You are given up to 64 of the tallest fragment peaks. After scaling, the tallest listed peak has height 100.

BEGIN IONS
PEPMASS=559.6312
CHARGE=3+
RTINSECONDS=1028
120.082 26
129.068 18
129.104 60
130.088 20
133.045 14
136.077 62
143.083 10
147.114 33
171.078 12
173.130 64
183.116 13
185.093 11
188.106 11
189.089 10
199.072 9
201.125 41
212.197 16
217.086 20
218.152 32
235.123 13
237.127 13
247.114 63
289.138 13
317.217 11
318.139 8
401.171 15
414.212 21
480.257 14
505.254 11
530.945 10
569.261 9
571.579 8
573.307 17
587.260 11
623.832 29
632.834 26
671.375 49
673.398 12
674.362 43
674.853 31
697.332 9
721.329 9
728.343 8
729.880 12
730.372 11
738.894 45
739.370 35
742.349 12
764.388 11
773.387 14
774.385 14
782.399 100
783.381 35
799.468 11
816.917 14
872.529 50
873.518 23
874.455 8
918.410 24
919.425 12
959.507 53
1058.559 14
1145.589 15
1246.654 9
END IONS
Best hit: ISETTSVC[+57.0215]KPEQVAK (0.99)
Error: +15.9 ppm | Cleavages seen: 12 of 14 | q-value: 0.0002 | Organism: Homo sapiens | Precursor neutral mass: 1675.872 Da | Termini: one end was not made by the enzyme
Matched peaks: 147.114: y1; 218.152: y2; 317.217: y3; 671.375: y6; 799.468: y7; 959.507: y8; 480.257: y8++; 1058.559: y9; 1145.589: y10; 573.307: y10++; 1246.654: y11; 623.832: y11++; 674.362: y12++; 782.399: y14++; 201.125: b2; 730.372: b13++; 129.104: y1-H2O; 130.088: y1-NH3; 729.880: y13-H2O++; 773.387: y14-H2O++; 183.116: b2-H2O; 173.130: a2; 171.078: internal TS-H2O; 189.089: internal TS; 133.045: imm(C(cam))

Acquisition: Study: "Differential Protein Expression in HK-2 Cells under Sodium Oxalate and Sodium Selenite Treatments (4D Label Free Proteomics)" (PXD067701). This one is from Homo sapiens. The proteins had been digested by trypsin. Instrument: Q Exactive (fragmentation by HCD).